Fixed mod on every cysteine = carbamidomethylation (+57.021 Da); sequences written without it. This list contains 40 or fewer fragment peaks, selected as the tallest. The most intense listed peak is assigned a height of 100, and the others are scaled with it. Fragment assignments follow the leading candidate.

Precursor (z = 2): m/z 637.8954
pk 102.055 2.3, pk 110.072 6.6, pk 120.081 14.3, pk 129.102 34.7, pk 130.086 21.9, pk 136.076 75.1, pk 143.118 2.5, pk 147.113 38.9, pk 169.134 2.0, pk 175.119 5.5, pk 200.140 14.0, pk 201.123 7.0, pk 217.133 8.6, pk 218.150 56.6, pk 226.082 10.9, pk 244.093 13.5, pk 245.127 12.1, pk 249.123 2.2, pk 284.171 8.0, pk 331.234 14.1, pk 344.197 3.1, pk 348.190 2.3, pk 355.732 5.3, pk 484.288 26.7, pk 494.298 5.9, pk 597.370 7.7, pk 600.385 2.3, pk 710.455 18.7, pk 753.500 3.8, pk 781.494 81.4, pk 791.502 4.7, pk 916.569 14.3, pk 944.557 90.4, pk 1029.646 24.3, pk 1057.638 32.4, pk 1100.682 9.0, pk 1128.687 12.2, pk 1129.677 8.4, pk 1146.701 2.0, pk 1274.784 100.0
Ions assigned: 147.113: y1 +K | 218.150: y2 +A | 331.234: y3 +I | 494.298: y4 +Y | 791.502: y7 +LLA | 484.288: b4 | 597.370: b5 +L | 710.455: b6 +L | 355.732: b6++ | 781.494: b7 +A | 944.557: b8 +Y | 1057.638: b9 +I | 1128.687: b10 +A | 129.102: y1-H2O | 130.086: y1-NH3 | 200.140: y2-H2O | 201.123: y2-NH3 | 1100.682: y10-H2O | 753.500: a7 | 1029.646: a9 | 1274.784: precursor | 348.190: int. LAY | 136.076: imm(Y)
Candidates, best first:
- RVLDLLAYIAK, 0.99
Mods: none
Molecular formula: C60H103N15O15
Monoisotopic mass: 1273.7758 Da
Error: +0.3 ppm
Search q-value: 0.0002
Protein match: Glyceraldehyde-3-phosphate dehydrogenase (BJF96_g223, A0A2J8EG89)
Taxon: Verticillium dahliae
Precursor neutral mass: 1273.776 Da

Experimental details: Sampled organism(s): Verticillium dahliae JR2. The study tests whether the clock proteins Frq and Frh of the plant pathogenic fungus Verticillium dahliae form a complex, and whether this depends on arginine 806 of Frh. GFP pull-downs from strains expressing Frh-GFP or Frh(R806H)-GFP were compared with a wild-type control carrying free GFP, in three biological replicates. Mycelia grown 2 days in simulated xylem medium in light; GFP-trap pull-down; chloroform-methanol extraction; trypsin digestion with RapiGest; StageTip cleanup; LC-MS/MS on Q Exactive HF (HCD); MaxQuant/Perseus label-free analysis. Sample conditions: strain: JR2; material: mycelium; medium: simulated xylem medium; time: 2 days; extract: GFP pull-down eluate. Digestion: trypsin. Spectra from Q Exactive HF. Where isotope peaks gave a fragment's charge, it was converted to its singly charged m/z.